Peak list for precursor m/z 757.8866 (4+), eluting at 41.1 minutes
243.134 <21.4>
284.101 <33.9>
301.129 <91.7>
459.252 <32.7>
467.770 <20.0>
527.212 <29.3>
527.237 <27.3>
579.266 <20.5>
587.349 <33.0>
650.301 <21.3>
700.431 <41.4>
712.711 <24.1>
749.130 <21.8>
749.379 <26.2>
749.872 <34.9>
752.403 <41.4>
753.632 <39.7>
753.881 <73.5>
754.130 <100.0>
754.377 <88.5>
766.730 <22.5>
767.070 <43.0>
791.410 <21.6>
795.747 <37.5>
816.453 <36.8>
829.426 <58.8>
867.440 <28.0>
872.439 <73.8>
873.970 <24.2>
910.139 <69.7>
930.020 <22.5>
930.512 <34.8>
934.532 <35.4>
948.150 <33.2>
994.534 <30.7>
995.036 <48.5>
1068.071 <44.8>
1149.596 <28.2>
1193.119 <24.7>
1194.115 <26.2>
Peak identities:
- 459.252: y4
- 587.349: y5 +K
- 700.431: y6 +I
- 934.532: y8 +SF
- 467.770: y8 2+
- 752.403: y13 2+
- 816.453: y14 2+ +K
- 930.020: y16 2+ +IN
- 994.534: y17 2+ +E
- 1068.071: y18 2+ +F
- 1149.596: y19 2+ +Y
- 766.730: y19 3+
- 1193.119: y20 2+ +S
- 795.747: y20 3+
- 829.426: y21 3+ +T
- 872.439: y22 3+ +E
- 910.139: y23 3+ +I
- 948.150: y24 3+ +N
- 301.129: b2 +WN
- 284.101: b2-NH3
- 753.632: precursor-NH3 4+
- 243.134: int. IE
- 527.212: int. SYFE
- 753.881: precursor-NH3 4+ iso1
- 754.130: precursor-NH3 4+ iso2
- 754.377: precursor-NH3 4+ iso3
- 767.070: y19 3+ iso1
- 995.036: y17 2+ iso1
First choice: WNIETSYFEINKPETIESFIKPNTK
Confidence: near certain, 99%
Mods: none
Molecular formula: C140H210N32O43
Calculated monoisotopic mass: 3027.5230 Da
Precursor mass error: -1.9 ppm
Matched intensity: 80%

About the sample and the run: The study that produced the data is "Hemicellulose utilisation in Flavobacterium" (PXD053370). Sample origin: Flavobacterium sp. F52. Proteins were cut into peptides with trypsin. The peptides were measured on Orbitrap Fusion.